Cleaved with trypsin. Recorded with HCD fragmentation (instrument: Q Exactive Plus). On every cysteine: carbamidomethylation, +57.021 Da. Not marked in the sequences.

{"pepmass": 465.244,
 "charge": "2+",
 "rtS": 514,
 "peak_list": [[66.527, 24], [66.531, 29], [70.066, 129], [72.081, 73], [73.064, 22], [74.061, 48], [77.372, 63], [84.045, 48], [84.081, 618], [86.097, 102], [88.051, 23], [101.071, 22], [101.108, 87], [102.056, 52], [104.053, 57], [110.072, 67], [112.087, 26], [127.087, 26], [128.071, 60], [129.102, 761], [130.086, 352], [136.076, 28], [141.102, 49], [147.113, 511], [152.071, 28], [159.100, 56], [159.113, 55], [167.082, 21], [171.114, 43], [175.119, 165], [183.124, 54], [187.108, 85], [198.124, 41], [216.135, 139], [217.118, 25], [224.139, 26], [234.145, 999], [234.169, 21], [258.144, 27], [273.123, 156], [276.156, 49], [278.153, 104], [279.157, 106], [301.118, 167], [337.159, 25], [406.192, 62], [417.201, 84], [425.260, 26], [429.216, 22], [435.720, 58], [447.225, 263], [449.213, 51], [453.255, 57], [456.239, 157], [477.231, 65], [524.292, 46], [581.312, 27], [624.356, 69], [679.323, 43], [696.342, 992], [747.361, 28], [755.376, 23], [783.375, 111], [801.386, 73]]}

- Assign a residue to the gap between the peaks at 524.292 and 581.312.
  The gap is 57.020, which matches glycine (G), residue mass 57.021.

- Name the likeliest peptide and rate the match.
  [+26.0157]-RGNVAGDSK, probability 0.85

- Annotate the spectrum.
  y1 = 147.113; y2 = 234.145; y4 = 406.192; y5 = 477.231; y8 = 747.361; b1 = 183.124; b4 = 453.255; b5 = 524.292; b6 = 581.312; b7 = 696.342; b8 = 783.375; y1-18 = 129.102; y1-17 = 130.086; y2-18 = 216.135; y2-17 = 217.118; b3-17 = 337.159; b7-17 = 679.323; a4 = 425.260; a8 = 755.376; p-18^2 = 456.239; int(VA) = 171.114; imm V = 72.081; imm K-17 = 84.081; imm K = 101.108; imm R-17 = 112.087

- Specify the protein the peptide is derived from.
  Elongation factor 1-alpha 1 (EEF1A1, P68104), residues 322 to 330 (other genes whose proteins hold it: 1).

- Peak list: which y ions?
  y1, y2, y4, y5 and y8.

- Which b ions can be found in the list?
  b1, b4, b5, b6, b7 and b8.

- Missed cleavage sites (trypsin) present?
  Cleavage did not occur after R1; the total is 1.